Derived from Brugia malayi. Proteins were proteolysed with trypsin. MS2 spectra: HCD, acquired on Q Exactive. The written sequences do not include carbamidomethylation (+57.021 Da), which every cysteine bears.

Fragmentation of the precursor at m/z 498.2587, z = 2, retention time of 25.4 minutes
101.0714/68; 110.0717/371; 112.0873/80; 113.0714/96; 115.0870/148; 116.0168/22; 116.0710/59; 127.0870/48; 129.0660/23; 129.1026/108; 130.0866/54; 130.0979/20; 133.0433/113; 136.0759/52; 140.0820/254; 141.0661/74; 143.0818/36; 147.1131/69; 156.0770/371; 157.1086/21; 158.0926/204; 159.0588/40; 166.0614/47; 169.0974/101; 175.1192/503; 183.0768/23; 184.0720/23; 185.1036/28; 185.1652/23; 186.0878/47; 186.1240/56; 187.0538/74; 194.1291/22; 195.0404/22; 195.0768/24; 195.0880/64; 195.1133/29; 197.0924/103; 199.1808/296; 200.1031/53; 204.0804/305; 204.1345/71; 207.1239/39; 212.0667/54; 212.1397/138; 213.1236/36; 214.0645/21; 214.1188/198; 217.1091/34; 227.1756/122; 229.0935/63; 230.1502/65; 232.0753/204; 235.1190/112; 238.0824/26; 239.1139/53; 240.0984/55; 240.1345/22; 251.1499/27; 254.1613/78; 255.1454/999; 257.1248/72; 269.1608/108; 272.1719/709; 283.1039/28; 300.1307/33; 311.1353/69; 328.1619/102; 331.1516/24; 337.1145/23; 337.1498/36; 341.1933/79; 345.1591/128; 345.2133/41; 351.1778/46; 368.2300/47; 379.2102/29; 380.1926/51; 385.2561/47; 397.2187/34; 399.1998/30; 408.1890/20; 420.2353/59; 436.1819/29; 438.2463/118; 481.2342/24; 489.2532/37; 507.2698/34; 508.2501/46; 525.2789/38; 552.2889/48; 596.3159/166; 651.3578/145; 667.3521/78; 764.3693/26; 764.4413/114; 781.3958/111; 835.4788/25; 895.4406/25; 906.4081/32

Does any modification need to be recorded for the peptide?
None to report.

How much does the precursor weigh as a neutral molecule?
Using (m/z − 1.00728) × 2, the mass is 994.503 Da.

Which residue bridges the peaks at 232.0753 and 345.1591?
For a gap of 113.0838, the match is leucine or isoleucine (L/I), with residue mass 113.0841.

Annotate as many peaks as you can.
{"147.11": "y1 +K", "204.13": "y2 +G", "341.19": "y3 +H", "438.25": "y4 +P", "552.29": "y5 +N", "651.36": "y6 +V", "764.44": "y7 +I", "835.48": "y8 +A", "232.08": "b2 +CA", "345.16": "b3 +I", "129.10": "y1-H2O", "130.09": "y1-NH3", "186.12": "y2-H2O", "420.24": "y4-H2O", "214.06": "b2-H2O", "133.04": "a1", "204.08": "a2", "489.25": "p-H2O++", "110.07": "H immonium"}

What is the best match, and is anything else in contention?
CAIVNPHGK
Confidence: confident, 99%

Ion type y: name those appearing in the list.
y1, y2, y3, y4, y5, y6, y7 and y8.

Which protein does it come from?
BMA-DIM-1 (bma-dim-1, A0A0K0J5A2), residues 83 to 91.

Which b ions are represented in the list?
b2 and b3.